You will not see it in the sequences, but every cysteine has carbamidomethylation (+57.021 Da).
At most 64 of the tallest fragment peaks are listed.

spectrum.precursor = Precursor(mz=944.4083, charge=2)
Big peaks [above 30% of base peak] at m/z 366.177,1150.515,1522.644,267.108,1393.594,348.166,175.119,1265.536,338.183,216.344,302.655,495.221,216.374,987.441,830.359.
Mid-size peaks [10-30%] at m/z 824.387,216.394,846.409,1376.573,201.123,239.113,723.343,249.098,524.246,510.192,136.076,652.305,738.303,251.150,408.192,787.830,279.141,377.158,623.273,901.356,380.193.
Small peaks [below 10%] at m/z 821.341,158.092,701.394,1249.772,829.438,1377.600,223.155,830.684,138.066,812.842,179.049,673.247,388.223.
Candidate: DIHEQDYYTAQGEYR (confidence 0.99)
PTMs: none; Chemical formula: C82H114N22O30; Theoretical neutral mass: 1886.8071 Da; Error: -2.7 ppm; Cleavages seen: 12 of 14; From protein: dolichyl-diphosphooligosaccharide--protein glycotransferase (EmuJ_000181500, A0A087W0G7); Taxon: Echinococcus multilocularis; Residues the ladder does not order: D1-I2, G12-E13
Ions assigned: imm Y 136.08, y1-NH3 158.09, y1 175.12, a2 201.12, IH-CO internal 223.16, HE-CO internal 239.11, HE-H2O internal 249.10, IH internal 251.15, HE internal 267.11, y2 338.18, b3-H2O 348.17, b3 366.18, IHE internal 380.19, b4 495.22, HEQD internal 510.19, y4 524.25, b5 623.27, y5 652.31, y6 723.34, b6 738.30, y13-H2O++ 821.34, y7 824.39, y13++ 830.36, b7 901.36, y8 987.44, y9 1150.52, y10 1265.54, y11-NH3 1376.57, y11 1393.59, y12 1522.64

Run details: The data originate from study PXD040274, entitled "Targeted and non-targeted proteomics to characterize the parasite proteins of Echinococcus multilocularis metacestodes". The sample was prepared from Echinococcus multilocularis. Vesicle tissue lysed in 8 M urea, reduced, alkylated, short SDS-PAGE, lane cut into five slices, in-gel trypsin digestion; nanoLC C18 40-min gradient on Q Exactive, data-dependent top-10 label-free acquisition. Conditions of this sample: material: metacestode vesicle tissue; method: nanoLC C18, Q Exactive, data-dependent label-free. enzyme=trypsin. The data were collected using HCD fragmentation.